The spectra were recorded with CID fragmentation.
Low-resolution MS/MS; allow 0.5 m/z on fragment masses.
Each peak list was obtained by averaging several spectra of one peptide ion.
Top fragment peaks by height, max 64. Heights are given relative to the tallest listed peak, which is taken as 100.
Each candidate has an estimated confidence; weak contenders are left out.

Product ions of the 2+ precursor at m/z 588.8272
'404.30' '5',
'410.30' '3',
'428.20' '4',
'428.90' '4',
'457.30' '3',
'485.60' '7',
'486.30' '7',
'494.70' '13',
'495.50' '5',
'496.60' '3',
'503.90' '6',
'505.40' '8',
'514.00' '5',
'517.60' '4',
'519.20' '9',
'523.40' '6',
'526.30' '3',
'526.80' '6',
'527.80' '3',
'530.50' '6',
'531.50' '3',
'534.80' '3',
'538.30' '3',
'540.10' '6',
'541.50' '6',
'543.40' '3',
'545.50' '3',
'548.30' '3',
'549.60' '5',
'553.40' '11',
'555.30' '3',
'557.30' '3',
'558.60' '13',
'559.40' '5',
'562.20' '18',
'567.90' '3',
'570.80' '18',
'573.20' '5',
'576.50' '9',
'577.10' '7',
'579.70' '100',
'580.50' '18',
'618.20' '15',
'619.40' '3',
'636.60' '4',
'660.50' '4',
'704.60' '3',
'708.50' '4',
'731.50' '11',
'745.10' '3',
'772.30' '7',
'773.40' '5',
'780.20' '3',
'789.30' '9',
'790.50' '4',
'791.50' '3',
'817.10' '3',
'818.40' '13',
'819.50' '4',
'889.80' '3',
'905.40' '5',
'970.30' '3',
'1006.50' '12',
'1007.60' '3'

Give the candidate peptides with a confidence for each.
VATSSIVDGSIK [99%]

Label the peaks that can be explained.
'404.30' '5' y(4),
'410.30' '3' ?,
'428.20' '4' b(5)-18,
'428.90' '4' ?,
'457.30' '3' ?,
'485.60' '7' ?,
'486.30' '7' ?,
'494.70' '13' y(10)-18^2,
'495.50' '5' ?,
'496.60' '3' ?,
'503.90' '6' ?,
'505.40' '8' ?,
'514.00' '5' ?,
'517.60' '4' ?,
'519.20' '9' y(5),
'523.40' '6' ?,
'526.30' '3' ?,
'526.80' '6' ?,
'527.80' '3' ?,
'530.50' '6' ?,
'531.50' '3' ?,
'534.80' '3' ?,
'538.30' '3' ?,
'540.10' '6' ?,
'541.50' '6' ?,
'543.40' '3' ?,
'545.50' '3' ?,
'548.30' '3' ?,
'549.60' '5' ?,
'553.40' '11' ?,
'555.30' '3' ?,
'557.30' '3' ?,
'558.60' '13' ?,
'559.40' '5' ?,
'562.20' '18' ?,
'567.90' '3' ?,
'570.80' '18' ?,
'573.20' '5' ?,
'576.50' '9' ?,
'577.10' '7' ?,
'579.70' '100' p-18^2,
'580.50' '18' ?,
'618.20' '15' y(6),
'619.40' '3' ?,
'636.60' '4' ?,
'660.50' '4' ?,
'704.60' '3' ?,
'708.50' '4' ?,
'731.50' '11' y(7),
'745.10' '3' ?,
'772.30' '7' ?,
'773.40' '5' b(8),
'780.20' '3' ?,
'789.30' '9' ?,
'790.50' '4' ?,
'791.50' '3' ?,
'817.10' '3' ?,
'818.40' '13' y(8),
'819.50' '4' y(8) isotope,
'889.80' '3' ?,
'905.40' '5' y(9),
'970.30' '3' ?,
'1006.50' '12' y(10),
'1007.60' '3' y(10) isotope

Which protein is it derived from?
Pre-mRNA-processing factor 17 (prp17, O43071), residues 544 to 555.

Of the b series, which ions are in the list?
b8.

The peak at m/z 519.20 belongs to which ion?
You are looking at y(5) at m/z 519.20, which corresponds to the last 5 residues (DGSIK), charge 1+.

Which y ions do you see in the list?
y4, y5, y6, y7, y8, y9 and y10.